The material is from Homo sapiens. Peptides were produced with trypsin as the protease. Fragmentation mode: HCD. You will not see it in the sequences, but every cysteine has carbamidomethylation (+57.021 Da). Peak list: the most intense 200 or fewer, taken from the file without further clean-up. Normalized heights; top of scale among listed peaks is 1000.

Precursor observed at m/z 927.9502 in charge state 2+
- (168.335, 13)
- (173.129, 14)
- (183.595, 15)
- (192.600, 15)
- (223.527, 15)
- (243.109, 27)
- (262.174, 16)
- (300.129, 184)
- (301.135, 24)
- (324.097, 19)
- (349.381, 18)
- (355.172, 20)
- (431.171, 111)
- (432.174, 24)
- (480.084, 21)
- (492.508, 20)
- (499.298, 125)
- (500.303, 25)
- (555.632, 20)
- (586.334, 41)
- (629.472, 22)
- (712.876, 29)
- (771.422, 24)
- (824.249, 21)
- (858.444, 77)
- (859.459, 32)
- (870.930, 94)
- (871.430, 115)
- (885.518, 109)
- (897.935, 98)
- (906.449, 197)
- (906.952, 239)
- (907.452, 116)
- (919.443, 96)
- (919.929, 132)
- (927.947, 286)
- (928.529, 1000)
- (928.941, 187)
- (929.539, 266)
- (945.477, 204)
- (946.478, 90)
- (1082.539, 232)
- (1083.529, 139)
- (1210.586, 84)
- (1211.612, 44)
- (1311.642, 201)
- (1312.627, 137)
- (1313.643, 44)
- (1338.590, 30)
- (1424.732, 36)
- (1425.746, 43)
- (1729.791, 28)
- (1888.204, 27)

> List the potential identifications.
* [Carbamyl]-AGAGMITQHSSNASPINR | 0.99

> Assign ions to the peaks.
b3 243.11, b4 300.13, b4 M+1 301.14, b5 431.17, b5 M+1 432.17, y4 499.30, y4 M+1 500.30, y5 586.33, y13^2 712.88, y7 771.42, y8 858.44, y17^2 870.93, y17^2 M+1 871.43, precursor-NH3^2 919.44, precursor^2 927.95, y9 945.48, y9 M+1 946.48, y10 1082.54, y11 1210.59, y12 1311.64, b14-H2O 1338.59, y13 1424.73, y13 M+1 1425.75

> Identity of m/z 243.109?
The ion b3 accounts for m/z 243.109: the first 3 residues (AGA), charge 1+.

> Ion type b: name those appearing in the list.
b3, b4 and b5.

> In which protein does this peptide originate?
SAFB-like transcription modulator (SLTM, Q9NWH9), residues 989 to 1006.